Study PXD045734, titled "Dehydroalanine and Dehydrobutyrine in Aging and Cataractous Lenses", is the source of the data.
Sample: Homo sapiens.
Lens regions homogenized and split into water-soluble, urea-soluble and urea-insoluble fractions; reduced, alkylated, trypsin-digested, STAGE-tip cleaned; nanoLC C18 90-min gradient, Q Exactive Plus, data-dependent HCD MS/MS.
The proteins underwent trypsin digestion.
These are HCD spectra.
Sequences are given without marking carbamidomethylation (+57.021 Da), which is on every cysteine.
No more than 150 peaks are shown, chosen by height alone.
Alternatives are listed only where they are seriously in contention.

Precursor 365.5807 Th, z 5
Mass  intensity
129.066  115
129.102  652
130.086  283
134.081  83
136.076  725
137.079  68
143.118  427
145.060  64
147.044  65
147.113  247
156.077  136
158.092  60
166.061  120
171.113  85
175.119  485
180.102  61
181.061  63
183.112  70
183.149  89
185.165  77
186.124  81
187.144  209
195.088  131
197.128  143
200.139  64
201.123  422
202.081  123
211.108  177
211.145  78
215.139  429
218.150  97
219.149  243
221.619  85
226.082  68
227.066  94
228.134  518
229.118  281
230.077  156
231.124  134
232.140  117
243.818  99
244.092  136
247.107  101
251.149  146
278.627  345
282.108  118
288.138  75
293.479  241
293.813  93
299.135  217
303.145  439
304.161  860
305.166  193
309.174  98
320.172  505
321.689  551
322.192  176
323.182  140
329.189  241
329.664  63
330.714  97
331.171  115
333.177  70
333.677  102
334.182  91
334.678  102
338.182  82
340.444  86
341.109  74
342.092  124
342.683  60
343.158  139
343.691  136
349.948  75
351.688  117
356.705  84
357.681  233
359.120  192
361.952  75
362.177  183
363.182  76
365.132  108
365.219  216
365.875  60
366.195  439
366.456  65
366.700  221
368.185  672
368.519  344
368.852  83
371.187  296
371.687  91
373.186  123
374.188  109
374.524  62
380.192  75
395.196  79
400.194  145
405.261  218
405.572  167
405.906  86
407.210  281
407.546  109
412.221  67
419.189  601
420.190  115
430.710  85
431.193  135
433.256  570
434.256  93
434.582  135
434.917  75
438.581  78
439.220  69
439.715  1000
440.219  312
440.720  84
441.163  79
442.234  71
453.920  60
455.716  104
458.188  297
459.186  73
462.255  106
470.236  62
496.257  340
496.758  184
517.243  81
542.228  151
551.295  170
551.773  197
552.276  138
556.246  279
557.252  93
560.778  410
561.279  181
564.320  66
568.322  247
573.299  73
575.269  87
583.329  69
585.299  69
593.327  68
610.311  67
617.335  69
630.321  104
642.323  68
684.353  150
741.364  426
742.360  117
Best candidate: VQDDFVEIHGKHN[+0.9840]ER (firm, 99%)
Elemental formula: C78H118N24O27 | Calculated mass: 1822.8598 Da | Error: +4.0 ppm | Share of listed intensity explained: 36% | Cleavages seen: 12 of 14 | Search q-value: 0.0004
Peak assignments: 158.092: y1-NH3+; 175.119: y1+; 200.139: a2+; 211.108: b2-NH3+; 228.134: b2+; 278.627: y4++; 293.479: y7+++; 293.813: y7+++ M+1; 304.161: y2+; 305.166: y2+ M+1; 323.182: int(HGK); 331.171: y8+++; 343.158: b3+; 359.120: int(QDD); 362.177: prec-NH3^5; 371.187: y6++; 371.687: y6++ M+1; 380.192: int(EIH); 407.210: y10+++; 407.546: y10+++ M+1; 419.189: y3+; 420.190: y3+ M+1; 430.710: y7-H2O++; 439.715: y7++; 440.219: y7++ M+1; 440.720: y7++ M+2; 441.163: b4-NH3+; 458.188: b4+; 496.257: y8++; 496.758: y8++ M+1; 551.773: y9-H2O++; 552.276: y9-H2O++ M+1; 556.246: y4+; 557.252: y4+ M+1; 560.778: y9++; 561.279: y9++ M+1; 610.311: y10++; 741.364: y6+; 742.360: y6+ M+1